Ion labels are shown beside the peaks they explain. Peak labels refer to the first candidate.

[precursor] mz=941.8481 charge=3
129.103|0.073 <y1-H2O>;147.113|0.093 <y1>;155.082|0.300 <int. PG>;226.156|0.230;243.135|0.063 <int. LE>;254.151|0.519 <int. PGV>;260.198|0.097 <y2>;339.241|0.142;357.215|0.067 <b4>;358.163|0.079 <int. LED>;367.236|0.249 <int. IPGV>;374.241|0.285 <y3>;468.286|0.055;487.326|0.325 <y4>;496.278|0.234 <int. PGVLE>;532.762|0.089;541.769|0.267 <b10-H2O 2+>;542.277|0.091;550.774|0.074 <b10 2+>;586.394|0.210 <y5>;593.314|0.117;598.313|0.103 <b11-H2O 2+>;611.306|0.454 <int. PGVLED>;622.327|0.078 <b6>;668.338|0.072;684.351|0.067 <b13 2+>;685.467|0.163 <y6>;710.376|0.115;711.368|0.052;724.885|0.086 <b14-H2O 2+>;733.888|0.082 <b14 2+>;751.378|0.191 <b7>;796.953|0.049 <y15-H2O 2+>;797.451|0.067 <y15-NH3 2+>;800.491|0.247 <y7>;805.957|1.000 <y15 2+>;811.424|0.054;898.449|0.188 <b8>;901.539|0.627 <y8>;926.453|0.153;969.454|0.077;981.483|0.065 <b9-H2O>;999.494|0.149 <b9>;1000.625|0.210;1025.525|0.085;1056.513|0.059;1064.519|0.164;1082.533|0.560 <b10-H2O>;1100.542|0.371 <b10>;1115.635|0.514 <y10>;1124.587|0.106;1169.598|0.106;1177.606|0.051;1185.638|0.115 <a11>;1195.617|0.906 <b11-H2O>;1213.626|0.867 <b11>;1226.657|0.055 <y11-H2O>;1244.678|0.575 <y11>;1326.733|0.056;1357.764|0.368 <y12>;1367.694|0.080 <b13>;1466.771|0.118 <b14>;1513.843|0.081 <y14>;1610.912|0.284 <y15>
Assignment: ISGVQHEFTTIPGVLEDVTDVVLNLK (99%)
PTMs: none; Precursor mass error: +5.6 ppm; Matched intensity: 85%; Bonds covered: 20 of 25; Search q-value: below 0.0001; Source protein: DNA-directed RNA polymerase subunit alpha (rpoA, Q72CF4); Neutral mass: 2822.522 Da

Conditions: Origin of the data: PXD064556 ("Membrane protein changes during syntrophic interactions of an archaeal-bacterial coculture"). Organisms in this study: Nitratidesulfovibrio vulgaris str. Hildenborough and Methanococcus maripaludis S2. The sample: material: whole cells; medium: CCMA medium, anaerobic, 37 °C; time: stationary phase. The digest was prepared with trypsin. Mass spectrometer Orbitrap Exploris 480, fragmentation HCD.